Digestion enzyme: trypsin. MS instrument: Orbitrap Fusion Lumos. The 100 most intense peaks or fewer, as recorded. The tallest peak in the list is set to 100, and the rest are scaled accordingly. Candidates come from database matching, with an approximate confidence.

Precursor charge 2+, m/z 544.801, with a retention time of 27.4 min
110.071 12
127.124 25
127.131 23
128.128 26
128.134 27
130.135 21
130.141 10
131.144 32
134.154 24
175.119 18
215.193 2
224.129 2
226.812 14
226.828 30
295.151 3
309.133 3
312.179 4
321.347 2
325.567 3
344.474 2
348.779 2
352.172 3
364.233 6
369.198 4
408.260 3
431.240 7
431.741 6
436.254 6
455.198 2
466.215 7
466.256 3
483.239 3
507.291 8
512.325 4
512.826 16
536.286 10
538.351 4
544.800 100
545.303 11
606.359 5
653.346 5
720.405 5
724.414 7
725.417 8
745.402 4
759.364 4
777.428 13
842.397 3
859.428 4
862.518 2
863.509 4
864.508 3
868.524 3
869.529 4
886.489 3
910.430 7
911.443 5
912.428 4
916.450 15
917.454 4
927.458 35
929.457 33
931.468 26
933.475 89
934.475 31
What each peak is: immonium H 110.071, reporter 127.124, reporter 127.131, reporter 128.128, reporter 128.134, reporter 130.135, reporter 130.141, reporter 131.144, reporter 134.154, y1 175.119, y2-17 295.151, int(NGH) 309.133, y2 312.179, y3-17 352.172, y3 369.198, a1 408.260, b1 436.254, y4-17 466.215, y4 483.239, b2 507.291, precursor-17(2+) 536.286, precursor(2+) 544.800, precursor(2+) M+1 545.303, b3 606.359, y6 653.346, b4 720.405, b5 777.428
Peptide: [TMTpro]-MAVNGHR, very high, 99%
Backbone bonds with an ion: 6 of 6 | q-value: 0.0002 | Stretches of unproven order: none